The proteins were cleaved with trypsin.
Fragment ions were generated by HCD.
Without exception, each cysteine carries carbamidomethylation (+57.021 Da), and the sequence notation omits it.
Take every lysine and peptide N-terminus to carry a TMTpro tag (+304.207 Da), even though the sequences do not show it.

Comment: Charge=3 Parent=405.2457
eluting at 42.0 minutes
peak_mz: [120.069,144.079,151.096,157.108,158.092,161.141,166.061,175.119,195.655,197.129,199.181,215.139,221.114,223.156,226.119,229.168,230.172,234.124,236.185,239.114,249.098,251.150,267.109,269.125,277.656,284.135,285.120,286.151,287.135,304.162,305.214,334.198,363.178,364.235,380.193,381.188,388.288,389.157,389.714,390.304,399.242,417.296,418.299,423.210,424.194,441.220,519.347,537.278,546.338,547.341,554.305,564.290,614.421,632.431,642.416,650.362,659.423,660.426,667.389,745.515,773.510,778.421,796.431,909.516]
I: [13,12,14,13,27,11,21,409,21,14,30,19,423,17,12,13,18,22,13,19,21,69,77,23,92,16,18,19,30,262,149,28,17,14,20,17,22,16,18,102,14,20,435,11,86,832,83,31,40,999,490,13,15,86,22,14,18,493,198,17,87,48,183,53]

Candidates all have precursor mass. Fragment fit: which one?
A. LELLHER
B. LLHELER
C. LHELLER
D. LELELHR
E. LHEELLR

Candidate A, LELLHER. b and y ion matches: 13 for A, 5 for B, 5 for C, 9 for D and 3 for E.

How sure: very strong
Marked peaks: y1 (175.119), y2 (304.162), y3 (441.220), y3^2+ (221.114), y4 (554.305), y4^2+ (277.656), y5 (667.389), y5^2+ (334.198), y6 (796.431), b1 (418.299), b2 (547.341), b3 (660.426), b4 (773.510), y1-18 (157.108), y1-17 (158.092), y2-18 (286.151), y2-17 (287.135), y3-18 (423.210), y3-17 (424.194), y4-17 (537.278), y5-17 (650.362), y6-18 (778.421), y6-18^2+ (389.714), b3-18 (642.416), a1 (390.304), a2 (519.347), a3 (632.431), a4 (745.515), prec-18^3+ (399.242), int. LH-28 (223.156), int. HE-28 (239.114), int. HE-18 (249.098), int. LH (251.150), int. HE (267.109), int. LLH (364.235), int. LHE (380.193), whole tag (305.214)